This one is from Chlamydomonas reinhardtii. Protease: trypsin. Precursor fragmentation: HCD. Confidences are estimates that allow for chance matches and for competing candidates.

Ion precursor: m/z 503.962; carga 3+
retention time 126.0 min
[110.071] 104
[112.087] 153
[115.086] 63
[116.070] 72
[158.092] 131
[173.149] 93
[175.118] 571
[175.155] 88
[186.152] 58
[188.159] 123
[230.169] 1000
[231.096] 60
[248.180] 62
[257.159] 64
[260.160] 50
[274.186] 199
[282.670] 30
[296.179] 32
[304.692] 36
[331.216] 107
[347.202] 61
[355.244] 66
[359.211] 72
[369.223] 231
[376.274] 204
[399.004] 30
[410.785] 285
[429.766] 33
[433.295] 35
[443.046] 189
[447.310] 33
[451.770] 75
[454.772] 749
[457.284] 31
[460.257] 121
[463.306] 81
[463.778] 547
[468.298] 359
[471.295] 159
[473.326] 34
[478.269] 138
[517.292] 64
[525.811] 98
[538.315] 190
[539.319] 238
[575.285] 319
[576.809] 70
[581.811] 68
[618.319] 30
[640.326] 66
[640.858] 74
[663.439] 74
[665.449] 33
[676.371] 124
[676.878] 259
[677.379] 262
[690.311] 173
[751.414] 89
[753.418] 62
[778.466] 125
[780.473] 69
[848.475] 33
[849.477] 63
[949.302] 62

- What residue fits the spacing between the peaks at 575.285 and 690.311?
  A residue mass of 115.027, that of aspartate (D), matches the observed gap of 115.026.

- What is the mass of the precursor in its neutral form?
  It comes to 1508.864 Da, via (m/z − 1.00728) × 3.

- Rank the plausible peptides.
  (tmt)-TEDDK(tmt)SK(tmt) - 0.99

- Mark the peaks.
  230.169 [tag ion]; 331.216 [b1]; 376.274 [y1]; 410.785 [y3^2]; 460.257 [b2]; 463.306 [y2]; 468.298 [y4^2]; 525.811 [y5^2]; 575.285 [b3]; 690.311 [b4]

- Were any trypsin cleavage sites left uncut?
  Yes; the enzyme missed 1, after K5.

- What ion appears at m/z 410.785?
  The peak at m/z 410.785 belongs to y3^2, i.e. the last 3 residues (KSK), charge 2+.